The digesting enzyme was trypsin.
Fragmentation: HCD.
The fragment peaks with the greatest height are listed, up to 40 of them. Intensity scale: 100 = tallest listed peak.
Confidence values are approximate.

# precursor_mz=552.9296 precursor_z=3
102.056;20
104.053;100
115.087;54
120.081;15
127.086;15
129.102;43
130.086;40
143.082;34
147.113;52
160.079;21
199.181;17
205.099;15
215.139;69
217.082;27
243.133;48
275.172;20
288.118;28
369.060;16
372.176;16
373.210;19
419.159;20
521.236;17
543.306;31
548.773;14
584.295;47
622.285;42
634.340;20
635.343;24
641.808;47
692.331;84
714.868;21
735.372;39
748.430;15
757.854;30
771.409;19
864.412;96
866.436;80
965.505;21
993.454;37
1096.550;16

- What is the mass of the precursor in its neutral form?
  The value is 1655.767 Da, the product of (m/z − 1.00728) and 3.

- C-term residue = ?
  K (lysine).

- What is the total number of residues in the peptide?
  A total of 15 residues.

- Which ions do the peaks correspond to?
    147.113 y1
  866.436 y7
  965.505 y8
  1096.550 y9
  548.773 y9++
  584.295 y10++
  641.808 y11++
  692.331 y12++
  757.854 y13++
  143.082 b2
  129.102 y1-H2O
  130.086 y1-NH3
  115.087 a2
  217.082 int(TD)
  288.118 int(TDA)
  419.159 int(AMTD)
  102.056 imm. E
  104.053 imm. M

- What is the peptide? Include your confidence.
  AAMTDAMVPRSSYEK
Confidence: 99%

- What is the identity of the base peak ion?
  The peak at m/z 104.053 is imm. M: the immonium ion of methionine.